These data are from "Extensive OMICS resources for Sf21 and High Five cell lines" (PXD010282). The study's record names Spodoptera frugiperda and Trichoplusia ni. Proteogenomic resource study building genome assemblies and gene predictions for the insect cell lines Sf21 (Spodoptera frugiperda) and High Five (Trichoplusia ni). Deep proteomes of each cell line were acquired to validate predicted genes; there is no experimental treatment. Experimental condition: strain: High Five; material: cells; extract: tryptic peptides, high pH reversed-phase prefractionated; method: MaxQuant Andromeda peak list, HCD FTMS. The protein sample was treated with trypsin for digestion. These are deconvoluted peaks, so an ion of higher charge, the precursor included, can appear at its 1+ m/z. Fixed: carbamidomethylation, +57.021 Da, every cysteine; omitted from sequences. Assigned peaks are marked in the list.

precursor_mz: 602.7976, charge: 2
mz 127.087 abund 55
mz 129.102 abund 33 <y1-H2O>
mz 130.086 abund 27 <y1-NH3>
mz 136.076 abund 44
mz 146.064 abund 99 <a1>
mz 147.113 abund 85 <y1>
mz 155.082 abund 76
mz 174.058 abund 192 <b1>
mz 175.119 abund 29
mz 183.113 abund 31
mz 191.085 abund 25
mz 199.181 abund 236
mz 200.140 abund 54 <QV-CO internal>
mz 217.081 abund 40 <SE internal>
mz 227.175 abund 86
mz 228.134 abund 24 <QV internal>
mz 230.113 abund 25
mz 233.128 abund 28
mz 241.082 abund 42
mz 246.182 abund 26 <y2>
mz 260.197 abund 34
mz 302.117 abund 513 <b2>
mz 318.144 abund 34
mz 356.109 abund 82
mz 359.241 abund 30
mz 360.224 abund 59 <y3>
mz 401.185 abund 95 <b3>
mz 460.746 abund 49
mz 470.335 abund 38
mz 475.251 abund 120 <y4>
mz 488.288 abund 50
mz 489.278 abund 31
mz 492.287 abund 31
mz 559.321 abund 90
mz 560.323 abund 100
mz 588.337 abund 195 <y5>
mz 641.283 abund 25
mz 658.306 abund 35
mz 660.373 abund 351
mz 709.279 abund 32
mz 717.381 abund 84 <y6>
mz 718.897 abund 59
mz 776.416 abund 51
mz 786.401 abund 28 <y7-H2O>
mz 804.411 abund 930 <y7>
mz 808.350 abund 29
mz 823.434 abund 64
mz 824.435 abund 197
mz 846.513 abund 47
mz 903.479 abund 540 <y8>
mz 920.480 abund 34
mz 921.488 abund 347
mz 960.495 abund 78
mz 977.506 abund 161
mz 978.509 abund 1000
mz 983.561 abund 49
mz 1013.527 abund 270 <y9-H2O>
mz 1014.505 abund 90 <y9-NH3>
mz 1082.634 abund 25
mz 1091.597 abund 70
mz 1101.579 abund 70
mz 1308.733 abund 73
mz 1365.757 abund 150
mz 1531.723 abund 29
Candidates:
1) [Acetyl]-MQVSEIDNVK	99%
Precursor mass error: +0.1 ppm
Intensity explained: 45%
Cleavages seen: 9 of 9
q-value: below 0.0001
Neutral mass: 1203.581 Da
Residues the ladder does not order: none